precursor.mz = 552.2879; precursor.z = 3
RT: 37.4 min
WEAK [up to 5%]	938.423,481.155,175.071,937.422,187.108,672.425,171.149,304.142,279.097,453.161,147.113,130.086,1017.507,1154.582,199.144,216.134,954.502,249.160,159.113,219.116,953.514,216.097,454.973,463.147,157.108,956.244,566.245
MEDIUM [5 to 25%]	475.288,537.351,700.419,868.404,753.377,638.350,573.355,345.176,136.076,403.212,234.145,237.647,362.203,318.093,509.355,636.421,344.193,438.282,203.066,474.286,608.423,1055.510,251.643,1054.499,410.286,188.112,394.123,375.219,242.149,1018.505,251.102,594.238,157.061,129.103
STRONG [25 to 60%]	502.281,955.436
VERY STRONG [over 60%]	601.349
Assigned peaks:
mz,ion
601.349,b5
502.281,b4
955.436,y8
475.288,y4
537.351,b5-CH4SO
700.419,b6
868.404,y7
753.377,y6
638.350,y5
573.355,a5
345.176,y3-NH3
136.076,imm Y
403.212,b3
234.145,y2
362.203,y3
318.093,int. SDD
636.421,b6-CH4SO
344.193,y3-H2O
438.282,b4-CH4SO
203.066,int. SD
474.286,a4
1055.510,y9 isotope
251.643,b4^2+
1054.499,y9
394.123,int. DDY
375.219,a3
242.149,int. LQ
251.102,int. DY-CO
129.103,y1-H2O
938.423,y8-H2O isotope
481.155,int. SDDY
175.071,int. SD-CO
937.422,y8-H2O
187.108,int. VS
672.425,a6
171.149,int. VV-CO
304.142,b2
279.097,int. DY
147.113,y1
130.086,y1-NH3
1017.507,b9
199.144,int. VV
216.134,y2-H2O
159.113,int. VS-CO
216.097,int. QS
Leading candidate: RM[Oxidation]VVVVSDDYLQSK
Match confidence: confident, 99%
Next best: nothing close
Modified residues: oxidation on M2
Chemical formula: C71H119N19O24S
Monoisotopic mass: 1653.8396 Da
Precursor mass error: +1.4 ppm
Protein match: Myeloid differentiation primary response protein MyD88 (MYD88, Q99836)
Location: 218-231
Organism: Homo sapiens
Observed mass: 1653.842 Da

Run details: The sample was taken from Homo sapiens. The digest was prepared with trypsin. Note that fragmentation was by HCD.